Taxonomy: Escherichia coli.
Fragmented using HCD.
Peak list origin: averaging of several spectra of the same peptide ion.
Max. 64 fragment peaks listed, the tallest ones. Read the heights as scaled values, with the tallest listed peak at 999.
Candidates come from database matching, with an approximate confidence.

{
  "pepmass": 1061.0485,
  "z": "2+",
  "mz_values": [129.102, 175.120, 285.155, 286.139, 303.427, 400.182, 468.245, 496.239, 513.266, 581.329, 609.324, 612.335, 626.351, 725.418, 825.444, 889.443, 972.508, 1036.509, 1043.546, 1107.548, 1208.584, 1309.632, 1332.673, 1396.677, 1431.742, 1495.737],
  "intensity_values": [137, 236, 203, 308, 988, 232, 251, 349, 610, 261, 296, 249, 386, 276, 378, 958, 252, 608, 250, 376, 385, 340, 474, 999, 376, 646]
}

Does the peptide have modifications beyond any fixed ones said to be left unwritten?
Yes, modified as follows: oxidation on M16.

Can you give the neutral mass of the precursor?
By the relation M = (m/z − 1.00728) × 2, M is 2120.082 Da.

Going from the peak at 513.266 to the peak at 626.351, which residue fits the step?
The observed gap, 113.085, agrees with the residue mass of leucine or isoleucine (L/I), 113.084.

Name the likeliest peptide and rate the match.
LDGLNIVSTTAFPVEM(ox)LER
Reliability: secure

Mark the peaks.
m/z 175.120: y1
m/z 285.155: int(GLN)
m/z 286.139: b3
m/z 400.182: int(DGLN)
m/z 496.239: b5-NH3
m/z 513.266: b5
m/z 609.324: b6-NH3
m/z 626.351: b6
m/z 725.418: b7
m/z 825.444: y7-CH4SO
m/z 889.443: y7
m/z 972.508: y8-CH4SO
m/z 1036.509: y8
m/z 1043.546: y9-CH4SO
m/z 1107.548: y9
m/z 1208.584: y10
m/z 1309.632: y11
m/z 1332.673: y12-CH4SO
m/z 1396.677: y12
m/z 1431.742: y13-CH4SO
m/z 1495.737: y13